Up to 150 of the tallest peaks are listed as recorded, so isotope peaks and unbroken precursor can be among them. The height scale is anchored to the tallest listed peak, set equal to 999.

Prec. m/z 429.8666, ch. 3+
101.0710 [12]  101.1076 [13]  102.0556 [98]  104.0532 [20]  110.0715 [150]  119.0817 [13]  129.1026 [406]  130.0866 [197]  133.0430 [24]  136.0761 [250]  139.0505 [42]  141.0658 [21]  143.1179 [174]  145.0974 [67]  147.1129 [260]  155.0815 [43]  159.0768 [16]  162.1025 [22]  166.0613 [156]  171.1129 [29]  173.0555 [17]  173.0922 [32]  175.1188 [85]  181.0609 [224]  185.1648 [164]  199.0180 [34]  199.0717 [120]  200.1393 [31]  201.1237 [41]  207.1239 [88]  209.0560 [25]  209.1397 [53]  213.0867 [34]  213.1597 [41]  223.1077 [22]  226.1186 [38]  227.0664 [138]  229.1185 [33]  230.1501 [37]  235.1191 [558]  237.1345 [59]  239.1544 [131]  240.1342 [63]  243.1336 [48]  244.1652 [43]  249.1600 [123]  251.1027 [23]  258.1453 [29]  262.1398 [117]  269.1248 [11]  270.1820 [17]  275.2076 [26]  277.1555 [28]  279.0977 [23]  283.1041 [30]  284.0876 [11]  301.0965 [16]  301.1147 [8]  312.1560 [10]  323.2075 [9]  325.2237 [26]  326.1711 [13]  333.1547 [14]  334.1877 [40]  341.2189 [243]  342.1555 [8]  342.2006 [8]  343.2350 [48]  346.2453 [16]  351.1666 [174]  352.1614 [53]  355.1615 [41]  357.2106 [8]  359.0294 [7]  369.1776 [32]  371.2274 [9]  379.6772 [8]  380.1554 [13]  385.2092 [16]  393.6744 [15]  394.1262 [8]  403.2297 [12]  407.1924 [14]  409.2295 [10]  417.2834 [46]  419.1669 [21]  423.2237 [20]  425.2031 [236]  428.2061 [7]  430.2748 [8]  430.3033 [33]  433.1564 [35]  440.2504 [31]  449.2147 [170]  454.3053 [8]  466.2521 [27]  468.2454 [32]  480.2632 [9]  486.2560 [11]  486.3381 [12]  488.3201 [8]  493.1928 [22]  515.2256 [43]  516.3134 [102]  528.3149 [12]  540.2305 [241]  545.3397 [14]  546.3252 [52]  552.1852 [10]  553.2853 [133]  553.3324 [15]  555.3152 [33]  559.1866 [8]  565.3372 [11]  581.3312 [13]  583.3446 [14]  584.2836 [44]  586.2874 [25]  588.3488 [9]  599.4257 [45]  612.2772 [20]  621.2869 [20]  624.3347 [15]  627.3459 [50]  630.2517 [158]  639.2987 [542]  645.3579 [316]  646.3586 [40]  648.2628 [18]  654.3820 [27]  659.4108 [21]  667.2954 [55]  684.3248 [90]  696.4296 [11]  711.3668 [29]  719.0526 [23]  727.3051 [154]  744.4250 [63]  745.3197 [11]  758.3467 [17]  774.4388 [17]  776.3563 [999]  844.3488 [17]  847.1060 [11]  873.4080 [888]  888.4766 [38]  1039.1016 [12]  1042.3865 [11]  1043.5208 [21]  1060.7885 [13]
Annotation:
* 147.1129 = y1
* 262.1398 = y2
* 425.2031 = y3
* 540.2305 = y4
* 639.2987 = y5
* 776.3563 = y6
* 873.4080 = y7
* 1043.5208 = y9
* 129.1026 = y1-H2O
* 130.0866 = y1-NH3
* 407.1924 = y3-H2O
* 621.2869 = y5-H2O
* 758.3467 = y6-H2O
* 379.6772 = y6-H2O++
* 428.2061 = y7-H2O++
* 227.0664 = b2-H2O
* 284.0876 = b3-H2O
* 102.0556 = a1
* 143.1179 = int. GL-CO
* 171.1129 = int. GL
* 173.0555 = int. DG
* 207.1239 = int. PH-CO
* 209.1397 = int. HV-CO
* 235.1191 = int. PH
* 237.1345 = int. HV
* 251.1027 = int. DY-CO
* 279.0977 = int. DY
* 334.1877 = int. PHV
* 352.1614 = int. HVD
* 394.1262 = int. DYD
* 449.2147 = int. PHVD
* 493.1928 = int. VDYD
* 515.2256 = int. HVDY
* 612.2772 = int. PHVDY
* 727.3051 = int. PHVDYD
* 101.1076 = immonium K
* 110.0715 = immonium H
* 136.0761 = immonium Y
Interpretation: EDGLPHVDYDK
Match confidence: 0.99
Elemental formula: C56H82N14O21 | Monoisotopic mass: 1286.5779 Da | Matched intensity: 57% | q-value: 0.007 | Protein: Ion-translocating oxidoreductase complex subunit B (rnfB, A0AAE6IX08) | Residues: 159-169 | Order not fixed by the main ion series: E1-D2, G3-L4
Likely co-fragmented peptide: TKLPDVTANDLEAAKK [z=4] - b2 230.1501, y2 275.2076, b3 343.2350, y3 346.2453, y4 417.2834, y5 546.3252, b5 555.3152, b6 654.3820, y6 659.4108, y7 774.4388, y8 888.4766

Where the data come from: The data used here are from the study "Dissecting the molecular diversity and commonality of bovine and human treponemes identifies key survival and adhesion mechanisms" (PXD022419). Experimental condition: organism: Treponema phagedenis; material: cell pellet. For digestion, trypsin was used. Note that the instrument was Q Exactive.